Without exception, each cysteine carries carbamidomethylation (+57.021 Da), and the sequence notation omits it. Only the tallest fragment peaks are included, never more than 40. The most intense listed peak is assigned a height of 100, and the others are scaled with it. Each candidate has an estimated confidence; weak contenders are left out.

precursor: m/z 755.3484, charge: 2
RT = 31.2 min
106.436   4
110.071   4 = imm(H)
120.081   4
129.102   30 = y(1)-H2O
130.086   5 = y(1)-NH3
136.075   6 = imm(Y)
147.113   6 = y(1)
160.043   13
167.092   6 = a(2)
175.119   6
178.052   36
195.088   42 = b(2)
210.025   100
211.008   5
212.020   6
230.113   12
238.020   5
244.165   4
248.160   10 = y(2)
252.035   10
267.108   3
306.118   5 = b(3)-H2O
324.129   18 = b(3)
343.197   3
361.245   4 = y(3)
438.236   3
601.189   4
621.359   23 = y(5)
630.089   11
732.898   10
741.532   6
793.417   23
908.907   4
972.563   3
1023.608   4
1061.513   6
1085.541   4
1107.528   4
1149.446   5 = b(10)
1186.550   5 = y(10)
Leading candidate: GHETYGEDPYLTK
Probability correct: 98%
Alternative assignments: none
Elemental formula: C67H96N16O24
Calculated mass: 1508.6783 Da
Precursor mass error: +2.6 ppm
Explained intensity: 36%
Cleavages seen: 6 of 12
Residues whose order the peaks leave open: G1-H2, T4-D8, P9-Y10

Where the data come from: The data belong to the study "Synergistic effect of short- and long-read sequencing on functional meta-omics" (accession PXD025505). Proteins co-extracted from frozen feces (Qiagen AllPrep, APP buffer precipitation); 1 µg run into one SDS gel band, in-gel reduction, alkylation and trypsin digestion; nanoLC-MS/MS with a 120 min gradient on a Q Exactive HF, data-dependent top-10. Recorded for this sample: organism: human gut metagenome; material: feces; clinical group: healthy; extract: protein fraction from sequential DNA/RNA/protein extraction, in-gel tryptic digest. Digest: trypsin. Source instrument: Q Exactive HF.